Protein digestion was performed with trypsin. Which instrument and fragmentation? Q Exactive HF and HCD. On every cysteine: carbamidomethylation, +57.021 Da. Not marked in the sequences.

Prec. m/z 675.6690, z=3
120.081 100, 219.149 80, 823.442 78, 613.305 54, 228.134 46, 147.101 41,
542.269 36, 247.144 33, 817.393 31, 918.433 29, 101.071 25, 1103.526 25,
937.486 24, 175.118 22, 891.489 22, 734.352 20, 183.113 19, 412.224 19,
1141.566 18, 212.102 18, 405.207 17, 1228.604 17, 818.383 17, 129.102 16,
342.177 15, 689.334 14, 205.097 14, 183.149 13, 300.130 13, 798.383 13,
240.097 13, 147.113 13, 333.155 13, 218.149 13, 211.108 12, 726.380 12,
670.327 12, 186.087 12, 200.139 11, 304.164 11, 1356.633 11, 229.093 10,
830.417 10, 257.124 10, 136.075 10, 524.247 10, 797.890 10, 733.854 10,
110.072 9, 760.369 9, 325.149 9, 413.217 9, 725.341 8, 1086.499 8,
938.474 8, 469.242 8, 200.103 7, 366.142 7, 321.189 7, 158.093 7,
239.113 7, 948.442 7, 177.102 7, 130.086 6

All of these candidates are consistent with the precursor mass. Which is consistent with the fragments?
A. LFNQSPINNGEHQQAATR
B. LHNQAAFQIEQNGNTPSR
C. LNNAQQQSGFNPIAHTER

(C)
Count of matched b and y ions: 1 for A, 1 for B and 15 for C.

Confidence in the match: firm
Fragment assignments: immonium Q (101.07), immonium H (110.07), immonium F (120.08), y1-NH3 (158.09), y1 (175.12), internal GF-CO (177.10), internal NA (186.09), internal AQ (200.10), a2 (200.14), internal GF (205.10), b2-NH3 (211.11), internal NP (212.10), b2 (228.13), internal NN (229.09), internal HT (239.11), internal QQ (257.12), internal NNA (300.13), y2 (304.16), b3-NH3 (325.15), b3 (342.18), y3 (405.21), y7++ (412.22), b4 (413.22), y8++ (469.24), b5-NH3 (524.25), y4 (542.27), y5 (613.31), y12-NH3++ (670.33), y6 (726.38), y13-H2O++ (733.85), y13-NH3++ (734.35), y14-H2O++ (797.89), y14-NH3++ (798.38), y7 (823.44), y8 (937.49), y10 (1141.57), y11 (1228.60)